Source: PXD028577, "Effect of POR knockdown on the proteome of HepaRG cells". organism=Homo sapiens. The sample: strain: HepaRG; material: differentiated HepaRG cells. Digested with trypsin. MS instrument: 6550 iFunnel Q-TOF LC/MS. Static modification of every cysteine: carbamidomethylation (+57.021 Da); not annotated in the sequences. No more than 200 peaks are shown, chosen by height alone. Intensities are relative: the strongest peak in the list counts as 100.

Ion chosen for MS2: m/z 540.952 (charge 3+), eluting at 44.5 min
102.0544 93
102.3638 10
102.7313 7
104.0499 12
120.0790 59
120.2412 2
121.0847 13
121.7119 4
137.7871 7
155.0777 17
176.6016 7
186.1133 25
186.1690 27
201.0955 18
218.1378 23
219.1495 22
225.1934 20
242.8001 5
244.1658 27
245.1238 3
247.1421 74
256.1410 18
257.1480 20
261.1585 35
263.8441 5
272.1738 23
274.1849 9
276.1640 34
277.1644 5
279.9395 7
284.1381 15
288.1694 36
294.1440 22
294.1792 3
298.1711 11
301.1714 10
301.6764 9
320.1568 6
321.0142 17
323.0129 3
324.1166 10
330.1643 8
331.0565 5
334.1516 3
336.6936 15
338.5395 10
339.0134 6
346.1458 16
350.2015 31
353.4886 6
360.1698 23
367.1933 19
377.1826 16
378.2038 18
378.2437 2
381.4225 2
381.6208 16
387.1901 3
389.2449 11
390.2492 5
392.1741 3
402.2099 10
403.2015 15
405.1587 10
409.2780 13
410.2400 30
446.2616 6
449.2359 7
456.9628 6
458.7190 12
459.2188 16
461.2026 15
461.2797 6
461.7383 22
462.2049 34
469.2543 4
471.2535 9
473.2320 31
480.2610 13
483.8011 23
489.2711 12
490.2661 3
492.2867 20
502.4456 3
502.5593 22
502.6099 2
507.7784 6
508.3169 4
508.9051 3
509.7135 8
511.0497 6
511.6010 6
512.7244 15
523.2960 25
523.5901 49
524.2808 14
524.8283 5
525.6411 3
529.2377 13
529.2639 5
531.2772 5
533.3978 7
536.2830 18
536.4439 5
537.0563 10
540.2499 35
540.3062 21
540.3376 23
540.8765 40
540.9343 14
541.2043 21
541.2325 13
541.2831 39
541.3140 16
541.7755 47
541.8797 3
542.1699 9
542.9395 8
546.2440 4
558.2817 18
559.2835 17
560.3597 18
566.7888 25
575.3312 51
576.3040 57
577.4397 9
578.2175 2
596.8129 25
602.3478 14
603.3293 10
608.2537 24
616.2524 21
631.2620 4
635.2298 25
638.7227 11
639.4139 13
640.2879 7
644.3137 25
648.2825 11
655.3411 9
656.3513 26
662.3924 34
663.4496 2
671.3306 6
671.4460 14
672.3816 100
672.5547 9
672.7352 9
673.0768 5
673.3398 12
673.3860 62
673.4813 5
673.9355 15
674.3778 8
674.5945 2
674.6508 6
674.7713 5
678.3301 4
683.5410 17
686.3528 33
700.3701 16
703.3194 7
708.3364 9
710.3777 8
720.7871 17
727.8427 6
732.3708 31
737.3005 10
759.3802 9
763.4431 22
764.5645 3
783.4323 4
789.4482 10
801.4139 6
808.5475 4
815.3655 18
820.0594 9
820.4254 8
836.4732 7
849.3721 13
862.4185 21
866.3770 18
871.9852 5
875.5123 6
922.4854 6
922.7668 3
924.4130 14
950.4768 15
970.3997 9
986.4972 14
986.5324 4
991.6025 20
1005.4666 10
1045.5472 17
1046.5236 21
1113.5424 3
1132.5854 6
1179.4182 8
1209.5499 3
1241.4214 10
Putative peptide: VFEISPFEPWITR [almost certain]
Mods: none
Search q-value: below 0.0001
Protein: NADH dehydrogenase [ubiquinone] 1 alpha subcomplex subunit 9, mitochondrial (NDUFA9, Q16795)
Location: 304-316
Taxon: Homo sapiens
Neutral mass: 1619.834 Da
Assigned peaks:
y2	276.1640
y3	389.2449
y4	575.3312
y4++	288.1694
y5	672.3816
y5++	336.6936
y6	801.4139
y8	1045.5472
y9	1132.5854
y9++	566.7888
b2	247.1421
b4	489.2711
b5	576.3040
b7	820.4254
b9	1046.5236
b4-H2O	471.2535
b5-H2O	558.2817
b6-H2O	655.3411
a2	219.1495
EIS internal	330.1643
SPFE internal	461.2026
E immonium	102.0544
F immonium	120.0790
y2 isotope	277.1644
y3 isotope	390.2492